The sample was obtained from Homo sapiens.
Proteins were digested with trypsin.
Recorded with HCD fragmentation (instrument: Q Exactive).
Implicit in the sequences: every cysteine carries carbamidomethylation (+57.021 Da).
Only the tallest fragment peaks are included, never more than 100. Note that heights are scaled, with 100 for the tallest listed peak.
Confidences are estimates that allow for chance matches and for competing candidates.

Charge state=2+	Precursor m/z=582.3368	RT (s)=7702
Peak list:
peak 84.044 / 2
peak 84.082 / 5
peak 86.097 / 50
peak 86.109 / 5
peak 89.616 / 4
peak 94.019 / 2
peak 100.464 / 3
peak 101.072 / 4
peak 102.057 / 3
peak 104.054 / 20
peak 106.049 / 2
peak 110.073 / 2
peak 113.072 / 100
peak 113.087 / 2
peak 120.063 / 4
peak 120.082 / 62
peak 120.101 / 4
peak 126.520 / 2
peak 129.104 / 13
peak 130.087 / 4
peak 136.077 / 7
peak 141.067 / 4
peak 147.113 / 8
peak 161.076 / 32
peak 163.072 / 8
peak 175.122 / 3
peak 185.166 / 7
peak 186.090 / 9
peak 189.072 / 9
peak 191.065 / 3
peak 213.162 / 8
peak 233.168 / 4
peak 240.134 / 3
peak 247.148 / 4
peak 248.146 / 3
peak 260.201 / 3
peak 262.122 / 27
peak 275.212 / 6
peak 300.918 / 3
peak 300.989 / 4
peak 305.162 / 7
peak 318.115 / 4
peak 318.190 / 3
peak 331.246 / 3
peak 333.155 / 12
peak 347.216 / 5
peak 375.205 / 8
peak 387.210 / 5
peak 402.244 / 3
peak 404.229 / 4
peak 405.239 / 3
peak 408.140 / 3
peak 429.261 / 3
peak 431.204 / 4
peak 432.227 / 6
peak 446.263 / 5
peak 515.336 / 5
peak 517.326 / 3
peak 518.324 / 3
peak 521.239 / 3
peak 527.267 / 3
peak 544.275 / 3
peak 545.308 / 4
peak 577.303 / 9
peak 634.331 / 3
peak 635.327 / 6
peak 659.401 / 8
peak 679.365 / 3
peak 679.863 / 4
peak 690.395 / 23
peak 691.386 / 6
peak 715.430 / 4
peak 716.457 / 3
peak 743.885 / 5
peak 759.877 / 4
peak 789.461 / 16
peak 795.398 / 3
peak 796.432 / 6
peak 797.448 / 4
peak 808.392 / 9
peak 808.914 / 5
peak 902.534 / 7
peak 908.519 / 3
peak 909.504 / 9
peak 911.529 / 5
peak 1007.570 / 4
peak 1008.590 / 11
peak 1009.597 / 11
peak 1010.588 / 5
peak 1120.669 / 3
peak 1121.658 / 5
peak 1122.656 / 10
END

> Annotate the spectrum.
m/z 147.11: y1 +K
m/z 260.20: y2 +L
m/z 446.26: y4 +DA
m/z 577.30: y5 +M
m/z 690.40: y6 +I
m/z 789.46: y7 +V
m/z 902.53: y8 +L
m/z 262.12: b3 +GGF
m/z 375.21: b4 +L
m/z 129.10: y1-H2O
m/z 130.09: y1-NH3
m/z 545.31: y10-NH3++
m/z 318.12: int MDA
m/z 84.08: imm(K-NH3)
m/z 86.10: imm(L/I)
m/z 104.05: imm(M)
m/z 120.08: imm(F)

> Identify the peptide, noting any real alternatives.
GGFLVIMDALK
Est. probability: 0.99
Alternative assignments: n/a

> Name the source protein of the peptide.
Nicotinamide N-methyltransferase (NNMT, P40261), residues 190 to 200.

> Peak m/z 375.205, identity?
m/z 375.205: b4, the first 4 residues (GGFL), charge 1+.

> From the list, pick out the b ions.
b3 and b4.

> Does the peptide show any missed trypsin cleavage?
None present.